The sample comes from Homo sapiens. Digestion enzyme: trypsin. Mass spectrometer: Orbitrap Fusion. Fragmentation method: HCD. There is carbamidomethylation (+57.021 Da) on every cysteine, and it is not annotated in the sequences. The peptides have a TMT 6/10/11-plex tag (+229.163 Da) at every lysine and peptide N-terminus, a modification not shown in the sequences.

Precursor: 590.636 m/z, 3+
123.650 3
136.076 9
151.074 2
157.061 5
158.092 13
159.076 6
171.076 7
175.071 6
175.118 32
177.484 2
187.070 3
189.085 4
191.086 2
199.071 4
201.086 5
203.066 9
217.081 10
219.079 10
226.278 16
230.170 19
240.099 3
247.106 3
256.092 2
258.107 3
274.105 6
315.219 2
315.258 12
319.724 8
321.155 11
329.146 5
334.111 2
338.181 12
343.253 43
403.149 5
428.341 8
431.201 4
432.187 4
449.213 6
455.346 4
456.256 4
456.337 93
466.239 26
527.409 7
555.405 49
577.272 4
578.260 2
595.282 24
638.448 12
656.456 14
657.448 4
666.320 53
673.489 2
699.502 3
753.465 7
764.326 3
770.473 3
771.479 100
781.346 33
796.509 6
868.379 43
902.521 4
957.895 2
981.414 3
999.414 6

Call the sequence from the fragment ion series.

Neutral precursor mass: 1768.886 Da, from m/z 590.636 at charge 3+.

Series: y; read from: C-terminus; start: water plus a proton (19.018):
y1 175.118: +156.100 = R
y2 338.181: +163.063 = Y
y3 466.239: +128.058 = Q
y4 595.282: +129.043 = E
y5 666.320: +71.038 = A
y6 781.346: +115.026 = D
y7 868.379: +87.033 = S
y8 999.414: +131.035 = M
What remains between the final y ion and the whole peptide (MH+)? 770.48 = a gap of unknown composition

Stepping through the b ions from the N-terminus, beginning from a proton (1.007):
b1 343.253: +342.246 = L/I with the terminal +229.16
b2 456.337: +113.084 = L/I
b3 555.405: +99.068 = V
b4 656.456: +101.051 = T
b5 771.479: +115.023 = D
b6 902.521: +131.042 = M

Peptide match LLVTDMSDAEQYR; calc. mass 1768.887 Da. Telling L from I takes more than these masses.

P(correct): 99%
Peak identities: 771.479 b5; 456.337 b2; 666.320 y5; 555.405 b3; 343.253 b1; 868.379 y7; 781.346 y6; 175.118 y1; 466.239 y3; 595.282 y4; 230.170 tag ion; 656.456 b4; 158.092 y1-NH3; 315.258 a1; 338.181 y2; 638.448 b4-H2O; 321.155 y2-NH3; 217.081 internal TD; 219.079 internal MS; 136.076 Y immonium; 203.066 internal SD; 428.341 a2; 527.409 a3; 753.465 b5-H2O; 159.076 internal DA-CO; 449.213 y3-NH3; 175.071 internal SD-CO; 274.105 internal SDA; 999.414 y8; 201.086 internal AE; 329.146 internal AEQ; 577.272 y4-H2O; 199.071 internal TD-H2O; 902.521 b6; 189.085 internal TD-CO; 764.326 y6-NH3; 981.414 y8-H2O; 258.107 internal EQ; 240.099 internal EQ-H2O; 187.070 internal DA; 578.260 y4-NH3; 191.086 internal MS-CO; 256.092 internal SDA-H2O